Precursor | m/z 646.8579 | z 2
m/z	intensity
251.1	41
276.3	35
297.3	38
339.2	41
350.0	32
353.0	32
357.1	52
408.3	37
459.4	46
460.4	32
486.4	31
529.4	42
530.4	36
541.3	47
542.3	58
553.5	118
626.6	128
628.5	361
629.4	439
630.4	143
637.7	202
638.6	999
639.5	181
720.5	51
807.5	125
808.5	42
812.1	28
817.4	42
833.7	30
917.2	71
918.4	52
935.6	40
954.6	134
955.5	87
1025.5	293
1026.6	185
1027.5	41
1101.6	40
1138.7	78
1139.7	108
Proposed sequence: [Delta:H(2)C(2)]-KLAFSNFGNLR
Probability: 0.85
Modified residues: an acetaldehyde adduct on the N-terminus; Precursor error: -1.9 ppm; Bonds covered: 6 of 10; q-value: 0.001; Protein match: Liprin-beta-1 (PPFIBP1, Q86W92); Protein positions: 904-914; Order not fixed by the main ion series: N6-F7, G8-R11
Fragment annotation: [(1025.5, "y9"), (637.7, "precursor-H2O^2+"), (1026.6, "y9 13C"), (954.6, "y8"), (807.5, "y7"), (955.5, "y8 13C"), (1138.7, "y10"), (720.5, "y6"), (459.4, "y4"), (808.5, "y7 13C"), (339.2, "b3"), (251.1, "b2-NH3"), (1101.6, "b10-NH3"), (486.4, "b4")]

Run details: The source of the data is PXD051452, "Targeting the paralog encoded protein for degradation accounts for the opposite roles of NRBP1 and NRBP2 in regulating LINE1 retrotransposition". organism=Homo sapiens. Experimental condition: strain: MCF-7; material: cells; extract: immunoprecipitate, in-gel trypsin digest. Proteins were digested with trypsin. Fragment tolerance: 0.5 m/z.